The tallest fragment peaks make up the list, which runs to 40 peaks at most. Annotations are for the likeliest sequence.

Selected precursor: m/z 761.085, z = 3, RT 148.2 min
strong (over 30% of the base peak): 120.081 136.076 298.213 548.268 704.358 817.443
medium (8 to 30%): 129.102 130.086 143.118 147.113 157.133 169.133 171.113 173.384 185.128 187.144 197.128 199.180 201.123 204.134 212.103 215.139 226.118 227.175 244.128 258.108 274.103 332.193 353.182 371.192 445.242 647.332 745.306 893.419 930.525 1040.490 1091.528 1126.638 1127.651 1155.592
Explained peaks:
y1 +K	147.11
y2 +G	204.13
y4 +GA	332.19
y6 +SE	548.27
y7 +V	647.33
y8 +G	704.36
y9 +L	817.44
y10 +I	930.53
y12 +PV	1126.64
b2 +AI	185.13
b3 +L	298.21
b11	1155.59
y1-H2O	129.10
y1-NH3	130.09
a2	157.13
internal-LG-CO	143.12
internal-PV-CO	169.13
internal-LG	171.11
internal-LT-CO	187.14
internal-PV	197.13
internal-IL-CO	199.18
internal-LT	215.14
internal-GVS-H2O	226.12
internal-IL	227.18
internal-GVS	244.13
internal-QE	258.11
internal-SEG	274.10
y12 13C	1127.65
Best hit: AILLTAQENNSPVILGVSEGAGK, 0.99
PTMs: none; Monoisotopic mass: 2280.2325 Da; Cleavages seen: 11 of 22; Residues the ladder does not order: A1-I2, L4-S11, P12-V13, S18-E19, G20-A21

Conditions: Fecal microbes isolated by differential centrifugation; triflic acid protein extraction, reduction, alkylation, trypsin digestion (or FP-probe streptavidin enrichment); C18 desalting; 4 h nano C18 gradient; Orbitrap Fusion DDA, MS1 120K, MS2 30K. Conditions of this sample: organism: human gut microbiota; material: fecal microbes (stool). Proteins were proteolysed with trypsin. Precursors were fragmented using HCD; instrument: Orbitrap Fusion.